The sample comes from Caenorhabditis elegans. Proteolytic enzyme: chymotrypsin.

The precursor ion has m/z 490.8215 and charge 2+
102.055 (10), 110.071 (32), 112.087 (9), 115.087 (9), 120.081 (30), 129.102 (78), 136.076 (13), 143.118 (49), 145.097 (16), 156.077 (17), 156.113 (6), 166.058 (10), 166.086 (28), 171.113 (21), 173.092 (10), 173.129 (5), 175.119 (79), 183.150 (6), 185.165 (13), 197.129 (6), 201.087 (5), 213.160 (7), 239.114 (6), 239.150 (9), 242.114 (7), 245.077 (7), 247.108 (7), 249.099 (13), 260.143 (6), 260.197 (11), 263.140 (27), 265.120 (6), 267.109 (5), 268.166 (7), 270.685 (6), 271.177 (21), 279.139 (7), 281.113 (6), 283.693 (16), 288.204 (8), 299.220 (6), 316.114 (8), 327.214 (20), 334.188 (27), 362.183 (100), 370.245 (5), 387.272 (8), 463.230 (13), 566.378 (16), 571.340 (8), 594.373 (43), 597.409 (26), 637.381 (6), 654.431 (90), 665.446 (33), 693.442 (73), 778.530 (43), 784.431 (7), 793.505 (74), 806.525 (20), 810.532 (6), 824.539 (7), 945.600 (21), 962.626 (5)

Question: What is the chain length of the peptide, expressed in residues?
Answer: 9 residues.

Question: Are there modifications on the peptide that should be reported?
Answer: No modifications to list.

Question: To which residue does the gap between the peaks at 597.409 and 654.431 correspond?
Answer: Spacing 57.022 -> glycine (G), residue mass 57.021.

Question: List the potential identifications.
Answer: AVRGPIVIR (confident)

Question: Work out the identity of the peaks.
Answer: 112.087 = immonium R-NH3, 143.118 = a2, 171.113 = b2, 175.119 = y1, 185.165 = int IV-CO, 213.160 = int IV, 268.166 = int GPI, 271.177 = y2-NH3, 288.204 = y2, 299.220 = a3, 327.214 = b3, 370.245 = y3-NH3, 387.272 = y3, 566.378 = a6, 594.373 = b6, 597.409 = y5, 654.431 = y6, 665.446 = a7, 693.442 = b7, 778.530 = a8, 793.505 = y7-NH3, 806.525 = b8, 810.532 = y7

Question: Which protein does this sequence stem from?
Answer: alanine transaminase (C32F10.8, O01685), residues 44 to 52.

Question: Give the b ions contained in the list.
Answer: b2, b3, b6, b7 and b8.

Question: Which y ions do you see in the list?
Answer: y1, y2, y3, y5, y6 and y7.

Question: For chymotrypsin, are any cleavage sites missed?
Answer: None.